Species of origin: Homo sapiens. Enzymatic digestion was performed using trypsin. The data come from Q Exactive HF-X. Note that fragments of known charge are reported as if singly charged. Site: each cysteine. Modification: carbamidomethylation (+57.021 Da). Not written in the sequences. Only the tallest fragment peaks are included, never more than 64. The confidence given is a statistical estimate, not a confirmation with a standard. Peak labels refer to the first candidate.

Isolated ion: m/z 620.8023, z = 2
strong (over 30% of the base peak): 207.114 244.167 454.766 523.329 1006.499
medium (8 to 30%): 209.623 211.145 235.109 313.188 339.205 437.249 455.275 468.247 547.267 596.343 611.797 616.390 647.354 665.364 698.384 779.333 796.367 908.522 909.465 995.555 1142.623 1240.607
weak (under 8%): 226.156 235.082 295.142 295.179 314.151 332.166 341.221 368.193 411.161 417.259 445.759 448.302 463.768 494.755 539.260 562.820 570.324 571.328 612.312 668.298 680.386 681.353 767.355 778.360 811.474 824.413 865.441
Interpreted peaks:
| m/z | ion |
|---|---|
| 244.167 | y2 |
| 411.161 | y3 |
| 539.260 | y4 |
| 668.298 | y5 |
| 796.367 | y6 |
| 1006.499 | y8 |
| 547.267 | y9++ |
| 235.109 | b2 |
| 332.166 | b3 |
| 226.156 | y2-H2O |
| 313.188 | y3-H3PO4 |
| 570.324 | y5-H3PO4 |
| 698.384 | y6-H3PO4 |
| 778.360 | y6-H2O |
| 779.333 | y6-NH3 |
| 811.474 | y7-H3PO4 |
| 908.522 | y8-H3PO4 |
| 454.766 | y8-H3PO4++ |
| 494.755 | y8-H2O++ |
| 995.555 | y9-H3PO4 |
| 314.151 | b3-H2O |
| 207.114 | a2 |
| 611.797 | parent-H2O++ |
| 1240.607 | parent |
| 211.145 | int(PI) |
| 339.205 | int(PIQ) |
| 468.247 | int(PIQE) |
| 596.343 | int(PIQEK) |
Interpretation: FSPIQEKS[+79.9663]PK, 99%
Monoisotopic mass: 1239.5901 Da
Matched intensity: 69%
Bond coverage: 8 of 9
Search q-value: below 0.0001
Precursor neutral mass: 1239.590 Da
Residues whose order the peaks leave open: P9-K10